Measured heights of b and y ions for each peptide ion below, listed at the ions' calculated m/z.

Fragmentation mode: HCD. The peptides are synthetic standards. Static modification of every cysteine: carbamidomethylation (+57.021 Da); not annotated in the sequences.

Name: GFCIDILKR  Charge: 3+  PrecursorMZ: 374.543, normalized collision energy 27
175.12 | 24.1 (y1)
205.10 | 14.6 (b2)
208.65 | 1.6 (y3^2+)
265.19 | 12.0 (y4^2+)
303.21 | 17.6 (y2)
322.71 | 15.3 (y5^2+)
365.13 | 3.0 (b3)
379.25 | 28.9 (y6^2+)
416.30 | 33.6 (y3)
459.27 | 93.5 (y7^2+)
478.21 | 0.2 (b4)
529.38 | 27.7 (y4)
532.80 | 0.7 (y8^2+)
593.24 | 0.3 (b5)
644.41 | 100.0 (y5)
757.49 | 8.0 (y6)
917.52 | 0.2 (y7)

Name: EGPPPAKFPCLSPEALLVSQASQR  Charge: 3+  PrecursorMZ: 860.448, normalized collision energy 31
175.12 | 17.7 (y1)
284.12 | 5.2 (b3)
390.21 | 18.8 (y3)
461.25 | 24.5 (b9^2+)
461.25 | 24.5 (y4)
589.31 | 22.0 (y5)
641.32 | 8.4 (b12^2+)
649.86 | 22.1 (y12^2+)
676.34 | 99.4 (y6)
775.41 | 100.0 (y7)
789.88 | 29.9 (b15^2+)
824.43 | 17.1 (b8)
846.43 | 14.5 (b16^2+)
888.49 | 62.8 (y8)
1001.57 | 30.7 (y9)
1072.61 | 20.1 (y10)
1095.57 | 11.6 (b21^2+)
1148.61 | 13.8 (y21^2+)
1194.60 | 9.9 (b11)
1201.65 | 10.4 (y11)
1281.63 | 34.4 (b12)
1298.71 | 54.3 (y12)

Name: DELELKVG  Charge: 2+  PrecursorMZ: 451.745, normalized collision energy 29
175.11 | 11.6 (y2)
245.08 | 100.0 (b2)
303.20 | 24.8 (y3)
329.71 | 14.6 (y6^2+)
358.16 | 10.1 (b3)
364.69 | 2.1 (b6^2+)
414.23 | 1.4 (b7^2+)
416.29 | 38.6 (y4)
487.20 | 12.6 (b4)
545.33 | 42.9 (y5)
600.29 | 10.9 (b5)
658.41 | 57.2 (y6)
728.38 | 2.7 (b6)
787.46 | 2.5 (y7)
827.45 | 1.3 (b7)

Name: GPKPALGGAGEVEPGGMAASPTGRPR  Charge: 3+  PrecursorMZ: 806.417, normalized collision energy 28
155.08 | 17.9 (b2)
175.12 | 1.8 (y1)
283.18 | 26.0 (b3)
380.23 | 1.4 (b4)
451.27 | 2.1 (b5)
564.35 | 7.5 (b6)
621.37 | 2.0 (b7)
627.82 | 13.4 (y13^2+)
692.34 | 1.6 (y14^2+)
741.88 | 3.5 (y15^2+)
834.91 | 4.2 (y17^2+)
870.43 | 2.4 (y18^2+)
898.94 | 4.9 (y19^2+)
927.45 | 28.3 (y20^2+)
983.99 | 8.6 (y21^2+)
1019.51 | 5.2 (y22^2+)
1068.04 | 100.0 (y23^2+)
1132.08 | 5.1 (y24^2+)
1163.61 | 2.2 (b13)